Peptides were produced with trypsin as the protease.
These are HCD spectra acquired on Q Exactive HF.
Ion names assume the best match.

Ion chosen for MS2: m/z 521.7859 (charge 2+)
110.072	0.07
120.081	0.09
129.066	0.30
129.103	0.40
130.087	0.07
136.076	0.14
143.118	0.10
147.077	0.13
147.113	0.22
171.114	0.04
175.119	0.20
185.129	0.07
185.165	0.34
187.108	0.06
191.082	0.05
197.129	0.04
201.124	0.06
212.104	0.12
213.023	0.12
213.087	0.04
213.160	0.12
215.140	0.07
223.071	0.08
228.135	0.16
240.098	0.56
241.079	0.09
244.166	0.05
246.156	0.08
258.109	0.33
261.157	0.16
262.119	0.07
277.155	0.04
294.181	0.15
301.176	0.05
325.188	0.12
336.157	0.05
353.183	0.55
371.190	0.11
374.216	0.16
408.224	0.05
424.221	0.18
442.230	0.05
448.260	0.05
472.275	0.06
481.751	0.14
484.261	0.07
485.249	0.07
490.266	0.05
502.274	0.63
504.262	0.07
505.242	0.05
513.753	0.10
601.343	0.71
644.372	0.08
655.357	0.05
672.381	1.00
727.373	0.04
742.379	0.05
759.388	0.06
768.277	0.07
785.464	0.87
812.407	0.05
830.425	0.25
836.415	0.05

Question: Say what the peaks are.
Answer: {"143.118": "internal AV-CO", "171.114": "internal AV", "175.119": "y1", "185.129": "internal LA", "228.135": "internal VQ", "240.098": "b2-H2O", "241.079": "b2-NH3", "246.156": "y2", "258.109": "b2", "301.176": "y5²⁺", "353.183": "b3-H2O", "371.190": "b3", "374.216": "y3", "424.221": "b4-H2O", "442.230": "b4", "484.261": "y4-H2O", "485.249": "y4-NH3", "502.274": "y4", "601.343": "y5", "655.357": "y6-NH3", "672.381": "y6", "785.464": "y7"}

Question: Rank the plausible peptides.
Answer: EQLAVQQAR
How sure: 0.99

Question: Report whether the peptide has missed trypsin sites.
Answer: Missed cleavages: none.

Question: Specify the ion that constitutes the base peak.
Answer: The peak at m/z 672.381 comes from y6, that is, the last 6 residues (AVQQAR), charge 1+.

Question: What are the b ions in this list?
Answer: b2, b3 and b4.